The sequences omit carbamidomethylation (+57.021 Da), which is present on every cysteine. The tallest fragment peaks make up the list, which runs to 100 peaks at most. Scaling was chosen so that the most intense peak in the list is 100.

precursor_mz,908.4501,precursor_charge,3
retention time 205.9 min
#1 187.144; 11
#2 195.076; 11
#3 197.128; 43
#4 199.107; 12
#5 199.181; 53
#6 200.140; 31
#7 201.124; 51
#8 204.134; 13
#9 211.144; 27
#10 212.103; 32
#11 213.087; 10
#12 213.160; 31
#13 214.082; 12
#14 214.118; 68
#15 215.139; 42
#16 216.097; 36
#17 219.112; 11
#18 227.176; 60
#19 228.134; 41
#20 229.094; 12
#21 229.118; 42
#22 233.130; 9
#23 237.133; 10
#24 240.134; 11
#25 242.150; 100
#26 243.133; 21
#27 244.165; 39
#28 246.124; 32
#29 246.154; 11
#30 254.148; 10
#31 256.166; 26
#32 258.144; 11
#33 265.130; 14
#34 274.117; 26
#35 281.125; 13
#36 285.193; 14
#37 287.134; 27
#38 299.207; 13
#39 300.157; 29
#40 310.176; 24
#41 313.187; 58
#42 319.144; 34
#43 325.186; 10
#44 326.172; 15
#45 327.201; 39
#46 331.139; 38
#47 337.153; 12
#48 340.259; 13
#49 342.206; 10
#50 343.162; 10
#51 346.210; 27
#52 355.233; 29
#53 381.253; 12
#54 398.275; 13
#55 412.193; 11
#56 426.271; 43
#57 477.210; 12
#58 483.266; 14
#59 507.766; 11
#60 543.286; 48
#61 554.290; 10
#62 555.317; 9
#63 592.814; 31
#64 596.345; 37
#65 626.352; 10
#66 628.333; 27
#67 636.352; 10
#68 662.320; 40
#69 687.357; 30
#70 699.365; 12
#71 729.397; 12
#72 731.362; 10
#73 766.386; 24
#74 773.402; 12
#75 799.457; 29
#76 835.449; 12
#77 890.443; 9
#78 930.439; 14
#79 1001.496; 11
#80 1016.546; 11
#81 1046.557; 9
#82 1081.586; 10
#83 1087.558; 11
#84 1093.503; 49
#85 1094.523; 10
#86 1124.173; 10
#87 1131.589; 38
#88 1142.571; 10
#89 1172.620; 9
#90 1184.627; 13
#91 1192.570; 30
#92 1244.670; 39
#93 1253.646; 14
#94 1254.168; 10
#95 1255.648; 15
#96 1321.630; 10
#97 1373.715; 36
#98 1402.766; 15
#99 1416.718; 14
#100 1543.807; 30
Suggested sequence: LELVHHGPMAVAFEVYNDFMLYK
Probability: 0.99
Mods: none
Molecular formula: C128H187N29O33S2
Theoretical neutral mass: 2722.3288 Da
Error: -0.1 ppm
Backbone bonds with an ion: 12 of 22
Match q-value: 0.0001
Source protein: Dipeptidyl peptidase 1 (CTSC, H0ZRP9)
Position in protein: 423-445
Peaks accounted for: 215.139: a2 | 243.133: b2 | 310.176: y2 | 507.766: b9 2+ | 543.286: b10 2+ | 554.290: y4 | 592.814: b11 2+ | 628.333: b12 2+ | 729.397: b6 | 766.386: b14 2+ | 930.439: y7 | 1093.503: y8 | 1184.627: b11 | 1192.570: y9 | 1255.648: b12 | 1321.630: y10

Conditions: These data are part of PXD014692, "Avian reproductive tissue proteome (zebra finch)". Sample origin: Taeniopygia guttata. Experimental condition: run type: fraction series; extract: RIPA buffer protein extract, SDS-PAGE in-gel tryptic digest. Digestion: trypsin. Mass spectrometer Q Exactive, fragmentation HCD.